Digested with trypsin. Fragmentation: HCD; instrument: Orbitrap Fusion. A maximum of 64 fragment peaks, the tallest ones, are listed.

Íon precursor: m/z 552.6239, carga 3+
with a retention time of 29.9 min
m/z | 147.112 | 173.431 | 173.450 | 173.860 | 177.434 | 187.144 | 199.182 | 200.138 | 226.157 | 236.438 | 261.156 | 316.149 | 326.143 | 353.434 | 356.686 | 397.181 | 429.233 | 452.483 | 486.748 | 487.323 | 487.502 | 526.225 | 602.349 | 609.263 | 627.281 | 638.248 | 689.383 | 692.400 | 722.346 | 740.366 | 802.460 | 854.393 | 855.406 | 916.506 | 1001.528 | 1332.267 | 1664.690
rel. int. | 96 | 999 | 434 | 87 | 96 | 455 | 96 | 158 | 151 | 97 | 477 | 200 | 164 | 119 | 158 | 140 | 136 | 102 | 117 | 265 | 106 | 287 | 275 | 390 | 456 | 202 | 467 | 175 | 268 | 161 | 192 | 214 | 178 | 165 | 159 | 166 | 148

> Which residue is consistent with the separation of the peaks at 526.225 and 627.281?
For a gap of 101.056, the match is threonine (T), with residue mass 101.048.

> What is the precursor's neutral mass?
The calculation (m/z − 1.00728) × 3 returns 1654.850 Da.

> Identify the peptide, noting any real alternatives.
STHAETINISDLINK
Confidence in the match: 0.99

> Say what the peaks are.
147.11,y1
261.16,y2
316.15,ISD internal
326.14,b3
397.18,b4
429.23,ISDL internal
487.32,y4
526.23,b5
602.35,y5
609.26,b6-H2O
627.28,b6
689.38,y6
722.35,b7-H2O
740.37,b7
802.46,y7
854.39,b8
916.51,y8

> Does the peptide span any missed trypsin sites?
No missed cleavages.

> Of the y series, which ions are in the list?
y1, y2, y4, y5, y6, y7 and y8.